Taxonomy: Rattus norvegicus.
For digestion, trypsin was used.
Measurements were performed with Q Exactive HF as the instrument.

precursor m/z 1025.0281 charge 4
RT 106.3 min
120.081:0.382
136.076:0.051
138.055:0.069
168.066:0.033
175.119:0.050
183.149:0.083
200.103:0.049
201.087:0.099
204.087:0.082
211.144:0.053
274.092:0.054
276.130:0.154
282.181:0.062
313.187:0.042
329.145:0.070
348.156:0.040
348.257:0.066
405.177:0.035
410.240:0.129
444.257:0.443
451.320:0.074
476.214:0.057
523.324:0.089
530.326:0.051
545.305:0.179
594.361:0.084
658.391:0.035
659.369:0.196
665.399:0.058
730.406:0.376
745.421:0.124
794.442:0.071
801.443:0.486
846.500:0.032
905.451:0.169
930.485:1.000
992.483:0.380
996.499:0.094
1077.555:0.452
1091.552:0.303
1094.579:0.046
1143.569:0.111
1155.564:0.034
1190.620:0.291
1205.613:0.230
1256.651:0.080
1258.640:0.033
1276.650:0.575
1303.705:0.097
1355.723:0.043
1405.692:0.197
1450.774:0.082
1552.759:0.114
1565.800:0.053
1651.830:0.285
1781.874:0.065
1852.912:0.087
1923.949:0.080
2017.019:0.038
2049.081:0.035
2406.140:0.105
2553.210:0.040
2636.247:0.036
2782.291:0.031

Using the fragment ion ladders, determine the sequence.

Precursor: m/z 1025.0281; charge: 4+; neutral mass: 4096.083 Da.

y ions: C-terminus first, starting mass water plus a proton (19.018):
y1 175.119: +156.101 = R
y? 444.257: +269.138 = a gap of unknown composition
y? 545.305: +101.048 = T
y? 658.391: +113.086 = L/I
y? 745.421: +87.030 = S
y? 905.451: +160.030 = C(+57.02)
y? 992.483: +87.032 = S
y? 1091.552: +99.069 = V
y? 1190.620: +99.068 = V
y? 1303.705: +113.085 = L/I
y? 1450.774: +147.069 = F
y? 1565.800: +115.026 = D
y? 1781.874: +216.074 = a mass that would fit D + T, or E + S
y? 1852.912: +71.038 = A
y? 1923.949: +71.037 = A
Last y -> MH+ (whole peptide): 2173.14 = a gap of unknown composition

b ladder from the N-terminus, baseline proton = 1.007:
b2 530.326: +529.319 = a mass that would fit P + Q, after taking off the terminal +304.21
b3 659.369: +129.043 = E
b4 730.406: +71.037 = A
b5 801.443: +71.037 = A
b6 930.485: +129.042 = E
b7 1077.555: +147.070 = F
b8 1205.613: +128.058 = Q
b9 1276.650: +71.037 = A
b10 1405.692: +129.042 = E
b11 1552.759: +147.067 = F
b12 1651.830: +99.071 = V

b 1651.830 plus y 1923.949 differs from the neutral mass plus two protons by 522.32 = a gap of unknown composition

From these steps alone: [529.319 Da]EAAEFQAEFV[522.32 Da]AA[216.074 Da]DFLVVSC[Carbamidomethyl]SLT[269.138 Da]R. Mass does not tell L from I, so L stands for either.

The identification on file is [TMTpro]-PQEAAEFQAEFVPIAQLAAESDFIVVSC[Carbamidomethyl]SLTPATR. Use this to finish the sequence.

529.319: [TMTpro]-PQ, 529.318 by calculation
522.32: PIAQL, 522.317 by calculation
216.074: ES, 216.075 by calculation
269.138: PAT, 269.138 by calculation
Peptide mass: 4096.079 Da (calculated).

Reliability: 0.99
Identified fragments: 175.119 is y1 +R | 444.257 is y4 +PAT | 545.305 is y5 +T | 658.391 is y6 +L | 745.421 is y7 +S | 905.451 is y8 +C[Carbamidomethyl] | 992.483 is y9 +S | 1091.552 is y10 +V | 1190.620 is y11 +V | 1303.705 is y12 +I | 1450.774 is y13 +F | 1565.800 is y14 +D | 1781.874 is y16 +ES | 1852.912 is y17 +A | 1923.949 is y18 +A | 530.326 is b2 +[TMTpro]-PQ | 659.369 is b3 +E | 730.406 is b4 +A | 801.443 is b5 +A | 930.485 is b6 +E | 1077.555 is b7 +F | 1205.613 is b8 +Q | 1276.650 is b9 +A | 1405.692 is b10 +E | 1552.759 is b11 +F | 1651.830 is b12 +V | 1258.640 is b9-H2O | 183.149 is internal-PI-CO | 200.103 is internal-QA | 201.087 is internal-EA | 211.144 is internal-PI | 282.181 is internal-PIA | 313.187 is internal-IAQ | 329.145 is internal-QEA | 348.156 is internal-AEF | 405.177 is internal-EFQ | 410.240 is internal-PIAQ | 476.214 is internal-AEFQ | 523.324 is internal-PIAQL | 594.361 is internal-PIAQLA | 120.081 is F immonium